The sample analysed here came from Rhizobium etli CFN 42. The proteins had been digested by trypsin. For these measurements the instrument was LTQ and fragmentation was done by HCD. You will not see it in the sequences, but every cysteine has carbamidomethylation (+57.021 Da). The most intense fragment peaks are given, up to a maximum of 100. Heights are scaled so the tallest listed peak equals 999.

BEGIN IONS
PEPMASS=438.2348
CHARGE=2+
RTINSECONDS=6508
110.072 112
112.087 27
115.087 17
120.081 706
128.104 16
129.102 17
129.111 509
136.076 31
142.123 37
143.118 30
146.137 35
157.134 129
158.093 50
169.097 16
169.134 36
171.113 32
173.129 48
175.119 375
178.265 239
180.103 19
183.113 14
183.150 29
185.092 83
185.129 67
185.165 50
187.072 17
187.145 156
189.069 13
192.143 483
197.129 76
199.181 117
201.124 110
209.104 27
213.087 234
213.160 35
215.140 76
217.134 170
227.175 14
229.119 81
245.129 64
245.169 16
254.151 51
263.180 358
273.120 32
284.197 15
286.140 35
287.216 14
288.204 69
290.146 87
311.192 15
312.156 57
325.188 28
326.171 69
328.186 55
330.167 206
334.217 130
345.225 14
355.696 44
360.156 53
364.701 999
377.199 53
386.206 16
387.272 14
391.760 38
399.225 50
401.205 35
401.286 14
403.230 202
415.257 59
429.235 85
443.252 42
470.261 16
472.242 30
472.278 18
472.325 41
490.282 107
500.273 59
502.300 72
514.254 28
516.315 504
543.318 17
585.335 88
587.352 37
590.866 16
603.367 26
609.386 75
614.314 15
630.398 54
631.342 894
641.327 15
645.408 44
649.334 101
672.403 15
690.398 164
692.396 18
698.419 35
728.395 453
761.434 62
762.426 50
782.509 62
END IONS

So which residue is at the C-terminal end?
R (arginine).

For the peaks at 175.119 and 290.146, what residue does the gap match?
Gap of 115.027 observed, consistent with residue mass 115.027 for aspartate (D).

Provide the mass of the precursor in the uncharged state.
Computed: 874.455 Da. Method: (m/z − 1.00728) × 2.

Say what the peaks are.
[(364.701, "y6++"), (631.342, "y5"), (120.081, "Imm-F"), (516.315, "y4"), (728.395, "y6"), (175.119, "y1"), (213.087, "PD internal"), (403.230, "y3"), (217.134, "a2"), (199.181, "LI-CO internal"), (201.124, "DL-CO internal"), (290.146, "y2"), (185.092, "PD-CO internal"), (229.119, "DL internal"), (326.171, "PDL internal"), (245.129, "b2"), (360.156, "b3"), (158.093, "y1-NH3"), (355.696, "y6-H2O++"), (273.120, "y2-NH3"), (112.087, "Imm-R-NH3"), (386.206, "y3-NH3"), (614.314, "y5-NH3"), (227.175, "LI internal")]

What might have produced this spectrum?
FPDLIDR
Chance of being right: 99%

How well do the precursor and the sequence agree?
theoretical_mz=438.2347; error=+0.2 ppm.

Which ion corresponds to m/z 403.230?
m/z: 403.230 | Ion: y3 | Description: the last 3 residues (IDR), charge 1+

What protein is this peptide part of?
Probable transcriptional regulator protein, TetR family (RHE_PF00287, Q2JZ09), residues 123 to 129.